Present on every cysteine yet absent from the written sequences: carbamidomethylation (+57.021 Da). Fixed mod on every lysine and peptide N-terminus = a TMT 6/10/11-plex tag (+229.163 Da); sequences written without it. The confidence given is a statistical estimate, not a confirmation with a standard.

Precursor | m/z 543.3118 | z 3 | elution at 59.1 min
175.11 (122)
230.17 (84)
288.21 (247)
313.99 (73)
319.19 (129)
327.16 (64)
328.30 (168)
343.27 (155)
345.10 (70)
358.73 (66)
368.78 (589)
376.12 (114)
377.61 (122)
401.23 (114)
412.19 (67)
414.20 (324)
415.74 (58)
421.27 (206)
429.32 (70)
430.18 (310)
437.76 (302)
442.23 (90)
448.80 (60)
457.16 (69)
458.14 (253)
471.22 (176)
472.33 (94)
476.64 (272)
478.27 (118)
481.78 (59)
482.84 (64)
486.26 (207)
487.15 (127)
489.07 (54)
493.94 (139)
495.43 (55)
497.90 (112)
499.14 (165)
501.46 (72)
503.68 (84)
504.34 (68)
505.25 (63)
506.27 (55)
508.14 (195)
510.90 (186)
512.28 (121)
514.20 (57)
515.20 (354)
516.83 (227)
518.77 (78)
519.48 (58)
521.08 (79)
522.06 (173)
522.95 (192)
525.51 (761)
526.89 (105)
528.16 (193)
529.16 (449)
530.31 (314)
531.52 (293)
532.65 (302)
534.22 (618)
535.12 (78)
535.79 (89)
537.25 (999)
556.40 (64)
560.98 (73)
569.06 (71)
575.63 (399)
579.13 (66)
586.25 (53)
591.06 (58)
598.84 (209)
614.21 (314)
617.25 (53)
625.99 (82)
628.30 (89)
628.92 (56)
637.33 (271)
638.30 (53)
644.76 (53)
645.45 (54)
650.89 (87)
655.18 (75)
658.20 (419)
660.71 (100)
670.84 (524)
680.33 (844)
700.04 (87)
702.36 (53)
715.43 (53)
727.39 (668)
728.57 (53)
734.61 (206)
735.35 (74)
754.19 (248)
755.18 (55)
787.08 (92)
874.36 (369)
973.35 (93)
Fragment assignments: 175.11: y1, 288.21: y2, 401.23: y3, 658.20: y5, 874.36: y7, 437.76: y7^2, 973.35: y8, 343.27: b1, 471.22: b2, 655.18: b4, 754.19: b5, 421.27: b6^2, 614.21: b9^2, 670.84: b10^2, 727.39: b11^2, 512.28: y4-H2O, 637.33: b4-H2O, 537.25: prec-H2O^3, 755.18: b5 M+1
Ranking:
#1 LQPSVSEQELLR (confidence 99%)
Monoisotopic mass: 1626.9144 Da
Cleavages seen: 9 of 11
Species: Mus musculus
Residues whose order the peaks leave open: P3-S4, Q8-E9

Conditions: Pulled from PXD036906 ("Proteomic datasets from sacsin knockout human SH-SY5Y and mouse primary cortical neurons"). Species: Mus musculus. The digesting enzyme was trypsin. These are CID spectra. The fragment scans are low resolution (about ±0.5 m/z).